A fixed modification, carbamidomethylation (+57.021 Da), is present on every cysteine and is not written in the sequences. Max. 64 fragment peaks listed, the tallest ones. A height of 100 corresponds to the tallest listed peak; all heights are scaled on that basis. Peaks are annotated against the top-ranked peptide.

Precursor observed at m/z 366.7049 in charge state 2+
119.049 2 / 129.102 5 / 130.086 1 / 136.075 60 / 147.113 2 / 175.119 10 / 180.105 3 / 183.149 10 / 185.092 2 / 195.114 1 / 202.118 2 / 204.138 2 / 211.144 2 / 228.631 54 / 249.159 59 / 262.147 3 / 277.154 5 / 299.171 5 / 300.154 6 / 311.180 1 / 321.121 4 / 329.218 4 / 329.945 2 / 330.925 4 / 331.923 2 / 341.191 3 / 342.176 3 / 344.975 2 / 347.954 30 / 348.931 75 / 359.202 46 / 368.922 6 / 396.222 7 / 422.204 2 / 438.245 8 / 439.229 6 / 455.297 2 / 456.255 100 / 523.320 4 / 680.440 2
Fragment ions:
m/z 175.119: y1 +R
m/z 262.147: y2 +S
m/z 359.202: y3 +P
m/z 456.255: y4 +P
m/z 228.631: y4(2+)
m/z 277.154: b2 +YL
m/z 341.191: y3-H2O
m/z 342.176: y3-NH3
m/z 438.245: y4-H2O
m/z 439.229: y4-NH3
m/z 249.159: a2
m/z 183.149: int. LP-CO
m/z 185.092: int. PS
m/z 195.114: int. PP
m/z 211.144: int. LP
m/z 136.075: imm Y
Sequence: YLPPSR (0.95)
Modified residues: none
Elemental formula: C34H53N9O9
Calculated mass: 731.3966 Da
Error: -1.9 ppm
Cleavages seen: 4 of 5
Stretches of unproven order: Y1-L2

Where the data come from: The sample was prepared from Homo sapiens. The experiment used HCD for fragmentation.